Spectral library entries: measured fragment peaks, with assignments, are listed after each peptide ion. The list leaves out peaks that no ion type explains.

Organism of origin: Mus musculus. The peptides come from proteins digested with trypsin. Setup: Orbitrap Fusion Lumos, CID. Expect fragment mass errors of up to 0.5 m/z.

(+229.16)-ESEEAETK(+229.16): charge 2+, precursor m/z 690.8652
331.24	24 [a1]
359.22	49 [b1]
376.24	34 [y1]
418.29	8 [a2]
446.26	21 [b2]
477.40	100 [y2]
478.37	7 [y2 13C]
547.33	20 [a3]
575.35	60 [b3]
576.36	9 [b3 13C]
588.38	8 [y3-H2O]
606.39	37 [y3]
677.42	80 [y4]
678.53	13 [y4 13C]
681.97	72 [parent-H2O^2+]
704.36	61 [b4]
705.28	8 [b4 13C]
775.39	38 [b5]
776.31	7 [b5 13C]
788.43	12 [y5-H2O]
806.46	56 [y5]
807.39	9 [y5 13C]
876.45	14 [a6]
904.41	93 [b6]
905.41	17 [b6 13C]
917.52	7 [y6-H2O]
935.52	26 [y6]
987.48	6 [b7-H2O]
1004.54	9 [y7-H2O]
1005.48	27 [b7]
1022.52	98 [y7]
1023.46	41 [y7 13C]
Confidence in the match: confident